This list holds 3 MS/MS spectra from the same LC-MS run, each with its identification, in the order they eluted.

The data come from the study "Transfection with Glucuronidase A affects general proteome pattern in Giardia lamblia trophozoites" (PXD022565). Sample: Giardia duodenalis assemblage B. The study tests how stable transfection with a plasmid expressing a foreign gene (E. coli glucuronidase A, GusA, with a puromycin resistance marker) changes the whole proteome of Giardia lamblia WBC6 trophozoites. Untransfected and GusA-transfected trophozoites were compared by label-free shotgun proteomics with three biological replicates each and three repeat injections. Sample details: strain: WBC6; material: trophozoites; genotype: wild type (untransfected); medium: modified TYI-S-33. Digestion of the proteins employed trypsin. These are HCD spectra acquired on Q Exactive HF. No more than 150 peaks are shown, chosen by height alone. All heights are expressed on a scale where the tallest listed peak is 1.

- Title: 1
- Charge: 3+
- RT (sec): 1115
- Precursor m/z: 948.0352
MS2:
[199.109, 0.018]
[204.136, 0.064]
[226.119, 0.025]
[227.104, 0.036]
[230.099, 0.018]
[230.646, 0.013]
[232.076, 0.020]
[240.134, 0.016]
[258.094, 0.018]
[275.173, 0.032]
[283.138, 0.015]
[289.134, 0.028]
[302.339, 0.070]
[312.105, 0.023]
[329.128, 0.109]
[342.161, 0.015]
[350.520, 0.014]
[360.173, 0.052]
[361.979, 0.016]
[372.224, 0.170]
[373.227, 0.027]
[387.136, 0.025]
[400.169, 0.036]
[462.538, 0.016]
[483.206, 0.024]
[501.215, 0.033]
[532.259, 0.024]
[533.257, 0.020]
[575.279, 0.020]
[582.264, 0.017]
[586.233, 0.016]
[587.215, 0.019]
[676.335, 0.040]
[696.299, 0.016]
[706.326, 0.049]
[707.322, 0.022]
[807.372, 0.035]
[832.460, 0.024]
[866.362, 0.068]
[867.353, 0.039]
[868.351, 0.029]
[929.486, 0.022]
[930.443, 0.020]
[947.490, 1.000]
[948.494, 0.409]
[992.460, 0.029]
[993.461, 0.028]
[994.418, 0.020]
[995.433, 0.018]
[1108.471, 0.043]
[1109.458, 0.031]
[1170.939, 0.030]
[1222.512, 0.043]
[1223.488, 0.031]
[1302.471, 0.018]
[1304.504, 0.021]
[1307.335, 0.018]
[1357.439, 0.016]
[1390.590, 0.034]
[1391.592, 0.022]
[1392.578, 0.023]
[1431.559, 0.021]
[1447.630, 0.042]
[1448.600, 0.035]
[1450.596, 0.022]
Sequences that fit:
* C(cam)PAATPGC(cam)HSSC(cam)DGC(cam)TENAMTNQADK selected as M+2 (prob. 90%)
Calculated mass: 2839.0724 Da; Bond coverage: 8 of 25; Residues the ladder does not order: C1-P2, P6-E17, N18-A19, N22-K26
Fragment matches: 329.128: b3; 676.335: y6; 400.169: b4; 807.372: y7; 501.215: b5; 992.460: y9; 993.461: y9 iso1; 483.206: b5-H2O; 575.279: y5; 258.094: b2; 230.099: a2

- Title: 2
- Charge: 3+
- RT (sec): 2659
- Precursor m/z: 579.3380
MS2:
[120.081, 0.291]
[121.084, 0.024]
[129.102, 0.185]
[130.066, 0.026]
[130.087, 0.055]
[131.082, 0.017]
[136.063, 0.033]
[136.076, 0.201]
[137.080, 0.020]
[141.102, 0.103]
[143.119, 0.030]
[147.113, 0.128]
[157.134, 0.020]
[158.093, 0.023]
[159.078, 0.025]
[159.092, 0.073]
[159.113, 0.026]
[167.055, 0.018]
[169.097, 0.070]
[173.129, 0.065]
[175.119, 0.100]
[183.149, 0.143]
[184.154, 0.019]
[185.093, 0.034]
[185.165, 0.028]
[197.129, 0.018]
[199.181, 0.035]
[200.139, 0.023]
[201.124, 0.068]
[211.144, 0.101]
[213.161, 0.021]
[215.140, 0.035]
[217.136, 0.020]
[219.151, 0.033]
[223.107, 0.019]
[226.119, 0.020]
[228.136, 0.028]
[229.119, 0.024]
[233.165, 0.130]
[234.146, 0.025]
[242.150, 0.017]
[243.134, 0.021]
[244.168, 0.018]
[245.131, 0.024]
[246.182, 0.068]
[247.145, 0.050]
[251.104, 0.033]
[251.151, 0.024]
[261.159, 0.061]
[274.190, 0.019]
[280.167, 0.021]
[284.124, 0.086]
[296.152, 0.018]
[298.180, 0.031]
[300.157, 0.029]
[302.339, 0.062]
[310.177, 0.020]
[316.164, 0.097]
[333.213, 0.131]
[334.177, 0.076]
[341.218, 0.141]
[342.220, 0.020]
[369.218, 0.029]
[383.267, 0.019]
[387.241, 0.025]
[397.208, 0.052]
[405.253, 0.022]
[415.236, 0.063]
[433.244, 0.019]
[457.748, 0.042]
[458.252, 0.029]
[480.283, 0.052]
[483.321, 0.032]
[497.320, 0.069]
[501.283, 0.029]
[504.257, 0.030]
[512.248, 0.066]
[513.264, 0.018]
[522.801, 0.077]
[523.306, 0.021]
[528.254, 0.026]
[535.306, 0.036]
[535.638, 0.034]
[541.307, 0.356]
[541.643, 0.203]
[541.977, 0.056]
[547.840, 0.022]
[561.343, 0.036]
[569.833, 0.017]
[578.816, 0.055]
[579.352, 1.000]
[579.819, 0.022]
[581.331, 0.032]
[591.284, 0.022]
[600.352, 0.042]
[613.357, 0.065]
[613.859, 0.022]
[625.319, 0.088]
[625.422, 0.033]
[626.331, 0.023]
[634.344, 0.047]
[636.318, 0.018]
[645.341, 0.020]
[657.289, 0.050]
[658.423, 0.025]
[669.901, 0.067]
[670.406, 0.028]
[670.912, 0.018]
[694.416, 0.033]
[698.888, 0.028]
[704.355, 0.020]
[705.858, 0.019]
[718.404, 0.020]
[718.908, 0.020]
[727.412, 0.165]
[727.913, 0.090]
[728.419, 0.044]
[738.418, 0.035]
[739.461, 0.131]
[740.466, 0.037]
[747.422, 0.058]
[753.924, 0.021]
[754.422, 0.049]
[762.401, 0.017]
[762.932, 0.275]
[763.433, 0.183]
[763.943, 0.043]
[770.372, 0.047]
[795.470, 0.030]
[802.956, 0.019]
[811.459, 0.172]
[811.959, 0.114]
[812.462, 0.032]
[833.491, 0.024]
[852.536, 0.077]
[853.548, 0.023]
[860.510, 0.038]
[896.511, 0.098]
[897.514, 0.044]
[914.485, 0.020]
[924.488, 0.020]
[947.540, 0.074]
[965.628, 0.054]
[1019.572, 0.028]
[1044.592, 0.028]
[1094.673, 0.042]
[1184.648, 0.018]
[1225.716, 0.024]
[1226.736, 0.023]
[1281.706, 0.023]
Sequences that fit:
* LPADLMELLNKRPPK selected as M+1 (prob. 99%)
Calculated mass: 1733.9862 Da; Bond coverage: 14 of 14; Residues the ladder does not order: none
Fragment matches: 541.307: y14^3; 762.932: y13^2; 541.643: y14^3 iso1; 129.102: y1-H2O; 763.433: y13^2 iso1; 811.459: y14^2; 727.412: y12^2; 183.149: a2; 341.218: y3; 739.461: y6; 147.113: y1; 811.959: y14^2 iso1; 211.144: b2; 727.913: y12^2 iso1; 284.124: internal PAD; 852.536: y7; 497.320: y4; 669.901: y11^2; 613.357: y10^2; 541.977: y14^3 iso2; 130.087: y1-NH3; 965.628: y8; 397.208: b4; 657.289: internal PADLME; 754.422: y13-NH3^2; 770.372: b7; 728.419: y12^2 iso2; 1094.673: y9; 740.466: y6 iso1; 625.422: y5; 483.321: y8^2; 812.462: y14^2 iso2; 300.157: internal ADL; 670.406: y11^2 iso1; 1225.716: y10; 547.840: y9^2; 613.859: y10^2 iso1; 753.924: y13-H2O^2; 718.908: y12-NH3^2; 718.404: y12-H2O^2; 342.220: y3 iso1; 802.956: y14-NH3^2; 184.154: a2 iso1; 670.912: y11^2 iso2; 244.168: y2

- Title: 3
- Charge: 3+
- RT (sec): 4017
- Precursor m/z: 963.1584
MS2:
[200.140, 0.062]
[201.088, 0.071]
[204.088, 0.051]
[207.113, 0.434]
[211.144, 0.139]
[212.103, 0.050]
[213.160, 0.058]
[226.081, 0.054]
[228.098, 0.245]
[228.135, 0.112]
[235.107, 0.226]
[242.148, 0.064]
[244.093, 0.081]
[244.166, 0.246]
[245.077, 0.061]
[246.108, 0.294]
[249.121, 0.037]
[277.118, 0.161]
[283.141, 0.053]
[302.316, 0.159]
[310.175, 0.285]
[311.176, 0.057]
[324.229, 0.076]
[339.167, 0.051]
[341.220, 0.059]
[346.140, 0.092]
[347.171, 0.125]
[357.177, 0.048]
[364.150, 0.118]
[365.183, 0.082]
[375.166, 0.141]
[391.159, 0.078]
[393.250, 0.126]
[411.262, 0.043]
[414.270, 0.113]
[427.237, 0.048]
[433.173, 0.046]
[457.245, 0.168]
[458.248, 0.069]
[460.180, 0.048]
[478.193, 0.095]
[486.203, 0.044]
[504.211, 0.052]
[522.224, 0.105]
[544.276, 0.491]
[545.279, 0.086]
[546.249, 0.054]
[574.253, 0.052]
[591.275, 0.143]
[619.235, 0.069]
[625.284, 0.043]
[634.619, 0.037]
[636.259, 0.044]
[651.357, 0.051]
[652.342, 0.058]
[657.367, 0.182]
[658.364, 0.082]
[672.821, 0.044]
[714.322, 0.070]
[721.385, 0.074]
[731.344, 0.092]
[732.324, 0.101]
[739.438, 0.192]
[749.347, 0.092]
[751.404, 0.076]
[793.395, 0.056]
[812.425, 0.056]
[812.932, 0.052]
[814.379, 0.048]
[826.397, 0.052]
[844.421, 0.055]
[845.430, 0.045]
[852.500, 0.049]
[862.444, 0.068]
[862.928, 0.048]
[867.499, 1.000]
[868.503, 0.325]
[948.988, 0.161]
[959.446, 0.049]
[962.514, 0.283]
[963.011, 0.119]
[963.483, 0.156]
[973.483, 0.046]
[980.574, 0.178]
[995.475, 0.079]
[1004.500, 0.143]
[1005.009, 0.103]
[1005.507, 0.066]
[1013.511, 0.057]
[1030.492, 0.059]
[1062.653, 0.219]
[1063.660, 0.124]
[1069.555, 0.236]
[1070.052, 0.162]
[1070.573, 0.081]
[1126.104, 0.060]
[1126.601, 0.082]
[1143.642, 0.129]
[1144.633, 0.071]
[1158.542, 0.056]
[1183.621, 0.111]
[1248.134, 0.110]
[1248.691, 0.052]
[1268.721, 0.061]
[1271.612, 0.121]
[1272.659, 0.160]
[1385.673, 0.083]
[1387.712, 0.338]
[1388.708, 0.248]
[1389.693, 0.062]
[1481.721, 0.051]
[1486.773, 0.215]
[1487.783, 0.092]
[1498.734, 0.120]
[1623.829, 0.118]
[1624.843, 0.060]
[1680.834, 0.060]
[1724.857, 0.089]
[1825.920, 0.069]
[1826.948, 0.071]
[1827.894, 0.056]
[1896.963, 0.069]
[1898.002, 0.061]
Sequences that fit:
* SASFENLLQATTHVDEYLPLLSFYK selected as M+1 (prob. 98%)
Calculated mass: 2885.4487 Da; Bond coverage: 19 of 24; Protein match: Dynein heavy chain (QR46_1326, A0A132NY92); Location: 655-679; Species: Giardia duodenalis; Residues the ladder does not order: S1-S3, F4-E5, P19-L20, Y24-K25
Fragment matches: 867.499: y7; 544.276: y4; 207.113: internal SF-CO; 1387.712: y11; 868.503: y7 iso1; 246.108: b3; 310.175: y2; 1388.708: y11 iso1; 228.098: b3-H2O; 1069.555: y18^2; 235.107: internal SF; 1486.773: y12; 657.367: y5; 980.574: y8; 457.245: y3; 1070.052: y18^2 iso1; 277.118: internal FE; 948.988: y16^2; 1272.659: y10; 1004.500: y17-NH3^2; 375.166: b4-H2O; 211.144: internal LP; 1143.642: y9; 364.150: internal SFE; 1623.829: y13; 228.135: internal NL; 522.224: b5; 1005.009: y17-NH3^2 iso1; 732.324: b7-NH3; 478.193: internal SFEN; 1487.783: y12 iso1; 749.347: b7; 731.344: b7-H2O; 346.140: internal SFE-H2O; 1724.857: y14; 545.279: y4 iso1; 1126.601: y19^2 iso1; 244.093: internal EN; 391.159: internal FEN; 324.229: internal LPL; 721.385: internal PLLSFY; 458.248: y3 iso1; 1825.920: y15; 619.235: b6-NH3; 1896.963: y16; 862.444: b8; 1005.507: y17-NH3^2 iso2; 242.148: internal LQ; 200.140: internal NL-CO; 245.077: internal DE; 1126.104: y19^2; 1624.843: y13 iso1; 341.220: internal NLL; 311.176: y2 iso1; 812.425: y13^2; 844.421: b8-H2O; 226.081: internal EN-H2O; 504.211: b5-H2O; 812.932: y13^2 iso1; 1481.721: b14-H2O; 339.167: internal ENL-H2O; 357.177: internal ENL; 845.430: b8-H2O iso1; 636.259: b6; 411.262: internal PLLS; 249.121: internal FE-CO